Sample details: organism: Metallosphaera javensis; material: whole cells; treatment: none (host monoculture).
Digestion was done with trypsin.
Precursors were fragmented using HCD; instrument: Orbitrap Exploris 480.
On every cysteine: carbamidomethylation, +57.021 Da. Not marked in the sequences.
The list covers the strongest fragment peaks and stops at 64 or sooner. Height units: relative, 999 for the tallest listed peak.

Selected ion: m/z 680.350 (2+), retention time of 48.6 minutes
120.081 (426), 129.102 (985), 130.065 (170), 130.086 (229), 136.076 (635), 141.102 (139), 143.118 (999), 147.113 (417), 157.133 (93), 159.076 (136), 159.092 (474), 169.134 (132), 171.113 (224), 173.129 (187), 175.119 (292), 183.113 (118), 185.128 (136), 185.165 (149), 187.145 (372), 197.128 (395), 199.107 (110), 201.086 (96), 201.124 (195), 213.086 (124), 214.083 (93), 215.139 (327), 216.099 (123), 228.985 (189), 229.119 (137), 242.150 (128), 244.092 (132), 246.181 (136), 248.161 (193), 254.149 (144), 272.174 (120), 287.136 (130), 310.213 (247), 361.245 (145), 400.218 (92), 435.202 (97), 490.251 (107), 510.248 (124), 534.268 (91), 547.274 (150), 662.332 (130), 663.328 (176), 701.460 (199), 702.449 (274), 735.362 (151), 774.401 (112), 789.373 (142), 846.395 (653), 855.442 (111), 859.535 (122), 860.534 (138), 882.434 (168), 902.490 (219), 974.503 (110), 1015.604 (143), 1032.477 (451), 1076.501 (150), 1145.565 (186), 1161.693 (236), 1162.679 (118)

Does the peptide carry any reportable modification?
None.

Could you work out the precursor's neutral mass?
First m/z − 1.00728, then × 2: 1358.685 Da.

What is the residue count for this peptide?
It contains 12 residues.

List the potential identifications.
LTLWGNQGDEVK
ID confidence: 0.99

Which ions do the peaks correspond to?
y1-H2O+ = 129.102; y1-NH3+ = 130.086; y1+ = 147.113; immonium W = 159.092; a2+ = 187.145; b2-H2O+ = 197.128; b2+ = 215.139; y2+ = 246.181; b3-H2O+ = 310.213; y4+ = 490.251; y5+ = 547.274; y7+ = 789.373; y8+ = 846.395; y9+ = 1032.477; y10+ = 1145.565

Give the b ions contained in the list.
b2.

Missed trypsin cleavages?
Missed cleavages: none.

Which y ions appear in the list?
y1, y2, y4, y5, y7, y8, y9 and y10.